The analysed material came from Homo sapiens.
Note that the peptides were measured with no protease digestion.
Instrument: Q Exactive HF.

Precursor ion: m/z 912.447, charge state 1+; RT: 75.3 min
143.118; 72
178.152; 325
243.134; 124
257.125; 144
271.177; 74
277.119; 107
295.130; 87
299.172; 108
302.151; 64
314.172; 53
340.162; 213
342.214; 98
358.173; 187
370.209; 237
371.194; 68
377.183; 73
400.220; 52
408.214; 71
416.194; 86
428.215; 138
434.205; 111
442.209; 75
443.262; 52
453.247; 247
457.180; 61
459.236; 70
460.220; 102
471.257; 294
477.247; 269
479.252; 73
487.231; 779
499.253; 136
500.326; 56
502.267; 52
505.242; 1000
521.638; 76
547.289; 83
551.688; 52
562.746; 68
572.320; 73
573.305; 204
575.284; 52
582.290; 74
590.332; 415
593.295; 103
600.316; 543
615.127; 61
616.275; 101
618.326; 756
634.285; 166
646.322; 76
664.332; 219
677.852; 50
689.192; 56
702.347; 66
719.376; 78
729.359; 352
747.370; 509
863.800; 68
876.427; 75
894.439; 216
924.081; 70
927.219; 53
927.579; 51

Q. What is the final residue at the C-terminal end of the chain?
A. Phenylalanine [F].

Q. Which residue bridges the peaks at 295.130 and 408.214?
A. Peak-to-peak difference 113.084; matches leucine or isoleucine (L/I), residue mass 113.084.

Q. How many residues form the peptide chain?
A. 9 residues in total.

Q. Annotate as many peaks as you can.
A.
y2 +EF 295.130
y3 +I 408.214
y4 +A 479.252
y6 +GG 593.295
y7 +A 664.332
b4 377.183
b5 +G 434.205
b6 +A 505.242
b7 +I 618.326
b8 +E 747.370
y2-H2O 277.119
y6-H2O 575.284
y7-H2O 646.322
b5-H2O 416.194
b6-H2O 487.231
b7-H2O 600.316
b8-H2O 729.359
a6 477.247
a7 590.332
a8 719.376
precursor-H2O 894.439
internal IE 243.134
internal AGGA 257.125
internal GGAI 299.172
internal AIE 314.172
internal GAIE 371.194

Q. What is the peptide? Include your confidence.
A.
  FTAGGAIEF, probability 99%

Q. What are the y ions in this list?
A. y2, y3, y4, y6 and y7.

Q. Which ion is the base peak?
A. The signal at m/z 505.242 corresponds to b6, namely the first 6 residues (FTAGGA), charge 1+.

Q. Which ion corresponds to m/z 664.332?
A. That's y7 at m/z 664.332, in other words the last 7 residues (AGGAIEF), charge 1+.